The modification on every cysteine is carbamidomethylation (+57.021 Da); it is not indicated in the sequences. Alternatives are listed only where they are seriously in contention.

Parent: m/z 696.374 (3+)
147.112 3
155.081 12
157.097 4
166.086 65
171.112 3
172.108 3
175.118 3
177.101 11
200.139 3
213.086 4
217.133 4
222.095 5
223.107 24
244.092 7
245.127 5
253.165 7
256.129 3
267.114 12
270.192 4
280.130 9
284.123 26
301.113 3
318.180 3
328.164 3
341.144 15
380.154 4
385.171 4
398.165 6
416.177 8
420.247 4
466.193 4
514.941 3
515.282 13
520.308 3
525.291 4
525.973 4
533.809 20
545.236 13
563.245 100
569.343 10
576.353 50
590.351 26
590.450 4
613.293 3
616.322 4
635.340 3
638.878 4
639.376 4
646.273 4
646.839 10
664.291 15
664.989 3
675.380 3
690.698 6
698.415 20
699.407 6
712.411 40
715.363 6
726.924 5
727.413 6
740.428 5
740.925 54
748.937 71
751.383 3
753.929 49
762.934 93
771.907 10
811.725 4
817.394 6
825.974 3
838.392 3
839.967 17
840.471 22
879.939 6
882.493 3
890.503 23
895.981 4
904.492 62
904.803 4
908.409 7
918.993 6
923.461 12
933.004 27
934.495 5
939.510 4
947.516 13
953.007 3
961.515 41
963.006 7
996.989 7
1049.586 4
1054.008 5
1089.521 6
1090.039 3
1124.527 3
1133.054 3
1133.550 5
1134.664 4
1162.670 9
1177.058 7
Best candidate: LRAVENRLNIPFTPGEGGF, probability 99%
Molecular formula: C94H147N27O27; Theoretical neutral mass: 2086.0960 Da; Matched intensity: 61%; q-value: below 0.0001; Taxon: Bacillus atrophaeus; Precursor neutral mass: 2086.100 Da; Residues the ladder does not order: L1-R2, A3-E5, N6-R7, L8-N9
Ion assignments: 563.245: y6 | 762.934: b13++ | 166.086: y1 | 904.492: b16++ | 753.929: b13-H2O++ | 961.515: b18++ | 712.411: b12++ | 933.004: b17++ | 590.351: b10++ | 284.123: int. PGE | 223.107: y2 | 840.471: b15++ isotope | 533.809: b9++ | 839.967: b15++ | 664.291: y7 | 341.144: int. PGEG | 545.236: y6-H2O | 155.081: int. PG | 569.343: b5 | 280.130: y3 | 1162.670: b10-NH3 | 253.165: b2-NH3 | 908.409: y9 | 244.092: int. EN | 690.698: parent-NH3+++ | 398.165: int. PGEGG | 245.127: int. PF | 525.291: b9-NH3++ | 639.376: b11++ isotope | 420.247: b7++ | 638.878: b11++ | 217.133: int. PF-CO | 385.171: int. TPGE | 895.981: b16-NH3++ | 466.193: y5 | 1049.586: b9-NH3 | 270.192: b2 | 171.112: int. AV | 256.129: int. TPG | 953.007: b18-NH3++ | 301.113: int. GEGG

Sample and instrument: Sample from Bacillus atrophaeus ATCC 9372. Sample details: strain: ATCC 9372; material: spores; extract: SDS-PAGE single band, trypsin digest. Digestion protease: trypsin. Spectrometer: Q Exactive HF.